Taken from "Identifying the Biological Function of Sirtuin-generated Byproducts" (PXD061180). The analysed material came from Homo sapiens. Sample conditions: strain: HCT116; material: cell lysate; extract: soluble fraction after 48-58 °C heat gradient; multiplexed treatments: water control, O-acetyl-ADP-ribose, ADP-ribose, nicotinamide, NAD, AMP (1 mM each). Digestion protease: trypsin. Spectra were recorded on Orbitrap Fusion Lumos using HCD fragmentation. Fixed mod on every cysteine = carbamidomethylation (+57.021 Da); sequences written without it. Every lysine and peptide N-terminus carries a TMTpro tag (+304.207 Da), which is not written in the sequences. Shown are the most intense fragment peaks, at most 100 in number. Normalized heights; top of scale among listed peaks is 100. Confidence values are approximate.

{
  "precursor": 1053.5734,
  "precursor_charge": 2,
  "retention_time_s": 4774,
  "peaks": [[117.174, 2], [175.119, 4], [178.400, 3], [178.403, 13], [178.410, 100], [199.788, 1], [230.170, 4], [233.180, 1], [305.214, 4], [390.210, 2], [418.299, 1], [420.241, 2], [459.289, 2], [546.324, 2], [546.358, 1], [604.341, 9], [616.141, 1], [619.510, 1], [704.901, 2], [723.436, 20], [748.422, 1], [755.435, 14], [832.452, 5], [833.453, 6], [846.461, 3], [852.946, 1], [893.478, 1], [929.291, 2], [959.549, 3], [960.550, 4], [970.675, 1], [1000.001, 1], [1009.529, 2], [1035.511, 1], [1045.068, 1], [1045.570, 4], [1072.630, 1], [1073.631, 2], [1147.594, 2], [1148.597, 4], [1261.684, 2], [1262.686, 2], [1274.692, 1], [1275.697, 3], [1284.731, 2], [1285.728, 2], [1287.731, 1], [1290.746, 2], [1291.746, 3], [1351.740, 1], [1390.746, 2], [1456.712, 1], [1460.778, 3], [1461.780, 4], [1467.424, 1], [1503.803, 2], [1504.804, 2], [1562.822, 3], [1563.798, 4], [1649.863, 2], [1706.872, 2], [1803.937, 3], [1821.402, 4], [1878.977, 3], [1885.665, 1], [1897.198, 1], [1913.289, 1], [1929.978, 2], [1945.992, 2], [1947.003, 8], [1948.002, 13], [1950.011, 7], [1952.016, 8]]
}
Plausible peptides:
1. PGSTAQILSDLDLTSQR (0.90)
Monoisotopic mass: 2105.1289 Da | Error: +1.6 ppm | Explained intensity: 13% | Bond coverage: 10 of 16 | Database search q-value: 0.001 | Protein's organism: Homo sapiens | Neutral mass: 2105.132 Da
Annotated peaks: y1 175.12; y3 390.21; y5 604.34; y7 832.45; y10 1147.59; y16²⁺ 852.95; b2 459.29; b3 546.32; b6 846.46; b7 959.55; b8 1072.63; b10 1274.69; precursor-NH3²⁺ 1045.07; whole tag 305.21; b7 13C 960.55